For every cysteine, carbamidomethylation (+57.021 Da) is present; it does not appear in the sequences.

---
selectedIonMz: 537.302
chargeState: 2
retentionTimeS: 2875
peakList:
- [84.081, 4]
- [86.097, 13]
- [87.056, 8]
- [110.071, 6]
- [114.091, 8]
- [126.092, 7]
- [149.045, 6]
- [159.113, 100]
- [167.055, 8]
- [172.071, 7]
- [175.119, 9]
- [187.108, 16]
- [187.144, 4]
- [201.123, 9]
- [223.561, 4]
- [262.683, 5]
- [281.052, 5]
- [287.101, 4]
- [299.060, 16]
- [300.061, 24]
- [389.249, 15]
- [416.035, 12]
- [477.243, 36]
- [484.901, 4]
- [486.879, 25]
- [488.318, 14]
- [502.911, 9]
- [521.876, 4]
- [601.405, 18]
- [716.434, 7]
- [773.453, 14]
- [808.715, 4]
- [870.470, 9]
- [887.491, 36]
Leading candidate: SVNGDLVTIR 0.99
Matched intensity: 59%
Backbone bonds with an ion: 7 of 9
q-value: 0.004
Precursor neutral mass: 1072.589 Da
Termini: one end was not made by the enzyme
Fragment assignments: 159.113 (a2); 887.491 (y8); 601.405 (y5); 187.108 (b2); 389.249 (y3); 773.453 (y7); 488.318 (y4); 86.097 (imm. L/I); 175.119 (y1); 870.470 (y8-NH3); 201.123 (int. VT); 87.056 (imm. N); 172.071 (int. NG); 716.434 (y6); 287.101 (int. NGD)

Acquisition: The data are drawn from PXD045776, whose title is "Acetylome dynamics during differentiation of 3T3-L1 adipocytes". In terms of species, the sample is from Mus musculus. Experimental condition: strain: 3T3-L1; material: differentiating adipocyte cells; extract: acetyl-lysine peptide immunoaffinity enrichment. Cleaved with trypsin. Recorded on Q Exactive HF.